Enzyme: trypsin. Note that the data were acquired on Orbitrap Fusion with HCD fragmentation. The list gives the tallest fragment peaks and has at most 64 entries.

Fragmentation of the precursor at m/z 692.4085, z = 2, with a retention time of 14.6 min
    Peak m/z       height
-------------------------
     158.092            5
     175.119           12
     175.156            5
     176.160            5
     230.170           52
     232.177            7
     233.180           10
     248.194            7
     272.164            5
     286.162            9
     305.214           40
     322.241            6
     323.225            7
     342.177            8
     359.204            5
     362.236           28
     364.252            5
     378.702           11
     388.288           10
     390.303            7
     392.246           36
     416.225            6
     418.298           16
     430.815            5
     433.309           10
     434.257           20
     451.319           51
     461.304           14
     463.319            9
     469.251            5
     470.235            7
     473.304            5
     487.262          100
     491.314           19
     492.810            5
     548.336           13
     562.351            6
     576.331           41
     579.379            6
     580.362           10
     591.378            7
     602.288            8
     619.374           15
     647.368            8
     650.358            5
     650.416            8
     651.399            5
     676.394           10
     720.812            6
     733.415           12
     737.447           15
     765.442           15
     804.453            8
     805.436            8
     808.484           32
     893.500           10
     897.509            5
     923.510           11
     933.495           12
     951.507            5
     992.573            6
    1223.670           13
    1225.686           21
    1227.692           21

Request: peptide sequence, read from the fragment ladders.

The precursor at m/z 692.4085, charge 2+, has a neutral mass of 1382.802 Da.

y series, read from the C-terminus, starting from water plus a proton (19.018):
y1 451.319: +432.301 = K(+304.21)
y2 580.362: +129.043 = E
y3 651.399: +71.037 = A
y? 765.442: +114.043 = a mass that would fit N, or G + G
y? 893.500: +128.058 = possibly Q, or A + G
y? 992.573: +99.073 = V
Whole peptide (MH+) minus the last y ion: 391.24 = S with the terminal +304.21

Series: b; read from: N-terminus; start: a proton (1.007):
b1 392.246: +391.239 = S with the terminal +304.21
b2 491.314: +99.068 = V
b3 548.336: +57.022 = G
b4 619.374: +71.038 = A
b5 676.394: +57.020 = G
b6 733.415: +57.021 = G
b7 804.453: +71.038 = A
b8 933.495: +129.042 = E
Taking water and the last b ion from MH+ leaves 432.30 = K(+304.21)

Peptide: (tmtpro)-SVGAGGAEK(tmtpro) | calculated mass: 1382.801 Da.

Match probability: 99%
What each peak is: 305.214: intact tag; 364.252: a1; 392.246: b1; 433.309: y1-H2O; 451.319: y1; 463.319: a2; 473.304: b2-H2O; 491.314: b2; 548.336: b3; 562.351: y2-H2O; 580.362: y2; 591.378: a4; 619.374: b4; 651.399: y3; 676.394: b5; 733.415: b6; 765.442: y5; 804.453: b7; 893.500: y7; 933.495: b8; 992.573: y8